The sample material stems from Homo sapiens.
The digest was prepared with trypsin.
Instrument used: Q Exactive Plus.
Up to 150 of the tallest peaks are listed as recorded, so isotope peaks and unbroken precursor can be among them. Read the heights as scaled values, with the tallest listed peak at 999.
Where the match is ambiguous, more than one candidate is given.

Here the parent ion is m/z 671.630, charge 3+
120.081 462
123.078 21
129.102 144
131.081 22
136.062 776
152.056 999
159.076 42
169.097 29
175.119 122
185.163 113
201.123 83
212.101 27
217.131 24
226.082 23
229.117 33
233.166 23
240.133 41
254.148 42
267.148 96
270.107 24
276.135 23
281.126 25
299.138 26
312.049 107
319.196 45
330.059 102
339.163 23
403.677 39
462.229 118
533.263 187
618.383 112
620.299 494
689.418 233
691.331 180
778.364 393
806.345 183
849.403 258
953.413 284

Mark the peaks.
- Imm-F, 120.081
- int. AS-CO, 131.081
- int. AS, 159.076
- y1, 175.119
- a2, 267.148
- int. FQ, 276.135
- y4, 462.229
- y5, 533.263
- y6, 620.299
- y7, 691.331
- y8, 778.364
- b7-H3PO4, 806.345
- y9, 849.403
- b8-H3PO4, 953.413

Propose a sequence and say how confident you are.
1. FFQGS[Phospho]QEFLASASASAER | almost certain, 99%

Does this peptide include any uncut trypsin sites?
Missed sites: 0.

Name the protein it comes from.
Zinc finger CCCH-type antiviral protein 1 (ZC3HAV1, Q7Z2W4), residues 253 to 270.